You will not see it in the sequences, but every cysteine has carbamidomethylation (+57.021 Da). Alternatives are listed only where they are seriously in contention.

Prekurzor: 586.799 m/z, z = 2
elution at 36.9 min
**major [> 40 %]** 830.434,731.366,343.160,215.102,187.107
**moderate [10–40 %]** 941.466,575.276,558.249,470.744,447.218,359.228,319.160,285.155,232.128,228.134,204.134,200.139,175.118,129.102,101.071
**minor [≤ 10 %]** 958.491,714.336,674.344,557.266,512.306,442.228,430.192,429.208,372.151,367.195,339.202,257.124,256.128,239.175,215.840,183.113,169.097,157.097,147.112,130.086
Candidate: DVQVGVQQDGK
Match confidence: 99%
Lower-ranked matches: none in contention
Mods: none | Elemental formula: C48H81N15O19 | Explained intensity: 87% | Precursor neutral mass: 1171.583 Da
Peak labels:
y1+	147.112
y2+	204.134
y3+	319.160
y4+	447.218
y5+	575.276
y6+	674.344
y7+	731.366
y8+	830.434
y9+	958.491
b2+	215.102
b3+	343.160
b4+	442.228
y1-H2O+	129.102
y1-NH3+	130.086
y4-H2O+	429.208
y4-NH3+	430.192
y5-H2O+	557.266
y5-NH3+	558.249
y7-NH3+	714.336
y9-NH3+	941.466
y9-H2O++	470.744
a2+	187.107
internal VG	157.097
internal VQ-CO	200.139
internal VQ	228.134
internal QQ	257.124
internal QVG	285.155
internal QQD	372.151
Q immonium	101.071

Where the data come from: Cleaved with trypsin. Spectra from Q Exactive HF.